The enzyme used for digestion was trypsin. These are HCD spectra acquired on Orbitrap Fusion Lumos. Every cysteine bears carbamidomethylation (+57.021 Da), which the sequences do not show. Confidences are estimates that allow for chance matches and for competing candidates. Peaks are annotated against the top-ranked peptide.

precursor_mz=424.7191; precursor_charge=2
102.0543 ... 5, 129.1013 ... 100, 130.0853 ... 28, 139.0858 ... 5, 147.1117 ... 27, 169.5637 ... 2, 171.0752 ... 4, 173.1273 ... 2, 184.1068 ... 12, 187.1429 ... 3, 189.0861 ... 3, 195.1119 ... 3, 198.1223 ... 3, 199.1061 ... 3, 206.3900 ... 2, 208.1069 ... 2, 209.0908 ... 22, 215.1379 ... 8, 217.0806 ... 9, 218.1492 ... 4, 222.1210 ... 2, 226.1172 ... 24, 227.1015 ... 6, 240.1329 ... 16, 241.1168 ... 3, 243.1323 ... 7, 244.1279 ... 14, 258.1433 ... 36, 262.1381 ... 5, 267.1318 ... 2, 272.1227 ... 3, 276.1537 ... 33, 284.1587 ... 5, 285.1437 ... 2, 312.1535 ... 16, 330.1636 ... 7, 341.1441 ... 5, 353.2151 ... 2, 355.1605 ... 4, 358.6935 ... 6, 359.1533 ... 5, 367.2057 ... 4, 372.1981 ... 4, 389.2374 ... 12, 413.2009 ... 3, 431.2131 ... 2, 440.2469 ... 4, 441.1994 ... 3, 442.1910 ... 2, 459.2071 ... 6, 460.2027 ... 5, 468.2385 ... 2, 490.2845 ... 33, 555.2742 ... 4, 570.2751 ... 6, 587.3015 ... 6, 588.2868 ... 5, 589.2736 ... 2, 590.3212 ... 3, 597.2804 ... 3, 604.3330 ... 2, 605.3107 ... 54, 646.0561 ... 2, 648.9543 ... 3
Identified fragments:
- y1-H2O, 129.1013
- y5, 605.3107
- y2-H2O, 258.1433
- y4, 490.2845
- y2, 276.1537
- y1-NH3, 130.0853
- y1, 147.1117
- b2-H2O, 226.1172
- int DTL-H2O, 312.1535
- b2, 244.1279
- y3, 389.2374
- int DT, 217.0806
- int TL, 215.1379
- int LE, 243.1323
- int DTL, 330.1636
- int DTLE, 459.2071
- b2-NH3, 227.1015
- y5-H2O, 587.3015
- y5-NH3, 588.2868
- b3-H2O, 341.1441
- b4, 460.2027
- E immonium, 102.0543
- b3, 359.1533
- b5-H2O, 555.2742
- int TL-CO, 187.1429
- int DT-CO, 189.0861
- b4-H2O, 442.1910
Candidate sequences:
  KDDTLEK (prob. 0.60)
  DKDTELK (prob. 0.10)
  anything else (prob. 0.30)
Measured neutral mass: 847.424 Da